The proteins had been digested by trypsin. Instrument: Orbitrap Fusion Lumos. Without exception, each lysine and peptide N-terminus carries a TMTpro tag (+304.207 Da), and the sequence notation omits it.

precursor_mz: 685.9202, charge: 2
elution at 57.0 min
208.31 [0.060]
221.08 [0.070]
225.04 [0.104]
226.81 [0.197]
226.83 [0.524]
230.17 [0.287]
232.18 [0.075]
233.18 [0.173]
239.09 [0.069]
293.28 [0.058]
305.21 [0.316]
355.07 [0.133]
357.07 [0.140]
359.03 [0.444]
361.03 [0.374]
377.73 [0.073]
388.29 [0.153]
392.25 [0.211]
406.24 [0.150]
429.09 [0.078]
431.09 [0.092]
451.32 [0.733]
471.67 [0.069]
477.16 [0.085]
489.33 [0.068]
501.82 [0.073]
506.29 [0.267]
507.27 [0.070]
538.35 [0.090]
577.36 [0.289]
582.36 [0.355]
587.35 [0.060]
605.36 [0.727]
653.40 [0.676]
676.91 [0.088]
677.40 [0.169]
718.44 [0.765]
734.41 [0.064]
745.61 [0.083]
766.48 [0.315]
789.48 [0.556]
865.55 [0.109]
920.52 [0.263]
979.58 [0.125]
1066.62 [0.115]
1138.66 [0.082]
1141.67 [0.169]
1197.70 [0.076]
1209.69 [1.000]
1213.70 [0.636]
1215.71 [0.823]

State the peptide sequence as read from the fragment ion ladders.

Charge 2+ and m/z 685.9202 put the neutral mass of the precursor at 1369.826 Da.

y series, read from the C-terminus, beginning at water plus a proton (19.018):
y1 451.32: +432.30 = K(+304.21)
y2 582.36: +131.04 = M
y3 653.40: +71.04 = A
y4 766.48: +113.08 = L/I
y5 865.55: +99.07 = V
y6 979.58: +114.03 = N
Last y -> MH+ (whole peptide): 391.25 = S with the terminal +304.21

b ladder, starting at 1.007 for a proton, read from the N-terminus:
b1 392.25: +391.24 = S with the terminal +304.21
b2 506.29: +114.04 = N
b3 605.36: +99.07 = V
b4 718.44: +113.08 = L/I
b5 789.48: +71.04 = A
b6 920.52: +131.04 = M
Taking water and the last b ion from MH+ leaves 432.30 = K(+304.21)

The peptide that matches is SNVIAMK, with a calculated mass of 1369.825 Da. The steps do not tell L from I, so the letters chosen there are not shown by the ladders.

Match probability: 99%
Peak annotations:
mz,ion
305.21,whole tag
392.25,b1
451.32,y1
506.29,b2
577.36,a3
582.36,y2
605.36,b3
653.40,y3
676.91,prec-H2O²⁺
677.40,prec-NH3²⁺
718.44,b4
766.48,y4
789.48,b5
865.55,y5
920.52,b6
979.58,y6